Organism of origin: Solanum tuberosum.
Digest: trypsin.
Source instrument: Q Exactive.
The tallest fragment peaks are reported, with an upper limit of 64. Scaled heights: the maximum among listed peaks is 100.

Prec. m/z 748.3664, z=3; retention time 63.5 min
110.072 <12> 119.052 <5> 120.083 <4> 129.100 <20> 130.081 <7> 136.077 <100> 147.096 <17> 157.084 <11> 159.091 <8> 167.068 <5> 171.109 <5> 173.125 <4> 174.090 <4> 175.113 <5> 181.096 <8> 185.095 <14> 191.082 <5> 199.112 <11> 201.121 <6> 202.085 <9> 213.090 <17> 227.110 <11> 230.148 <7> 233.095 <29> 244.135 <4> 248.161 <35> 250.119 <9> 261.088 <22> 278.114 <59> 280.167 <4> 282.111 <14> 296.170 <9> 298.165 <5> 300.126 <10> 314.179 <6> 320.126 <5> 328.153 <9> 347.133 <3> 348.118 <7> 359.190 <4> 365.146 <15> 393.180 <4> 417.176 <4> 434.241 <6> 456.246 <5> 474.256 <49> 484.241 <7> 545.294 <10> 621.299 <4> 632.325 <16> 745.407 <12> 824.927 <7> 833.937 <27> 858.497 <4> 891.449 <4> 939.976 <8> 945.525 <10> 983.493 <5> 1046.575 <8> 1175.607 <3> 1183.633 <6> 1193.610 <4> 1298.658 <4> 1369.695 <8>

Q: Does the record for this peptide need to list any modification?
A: No reportable modification.

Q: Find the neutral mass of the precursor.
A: 2242.077 Da, calculated as (m/z − 1.00728) × 3.

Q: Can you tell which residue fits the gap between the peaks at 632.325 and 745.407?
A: The interval measures 113.082 and matches leucine or isoleucine (L/I), residue mass 113.084.

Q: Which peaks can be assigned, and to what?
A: 110.072 -> immonium H | 136.077 -> immonium Y | 230.148 -> y2-H2O | 248.161 -> y2 | 250.119 -> a2 | 261.088 -> b2-NH3 | 278.114 -> b2 | 328.153 -> int PET | 347.133 -> b3-H2O | 348.118 -> b3-NH3 | 359.190 -> y3-H2O | 365.146 -> b3 | 456.246 -> y4-H2O | 474.256 -> y4 | 484.241 -> int PTVAD | 545.294 -> y5 | 621.299 -> int PTVADH | 632.325 -> y6 | 745.407 -> y7 | 824.927 -> y16-H2O^2+ | 833.937 -> y16^2+ | 858.497 -> y8 | 891.449 -> y17^2+ | 939.976 -> y18^2+ | 945.525 -> y9 | 983.493 -> y19^2+ | 1046.575 -> y10 | 1183.633 -> y11 | 1298.658 -> y12 | 1369.695 -> y13

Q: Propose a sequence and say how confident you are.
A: YNSPDPTVADHTSILSAPETK
P(correct): 0.99
Not ruled out: n/a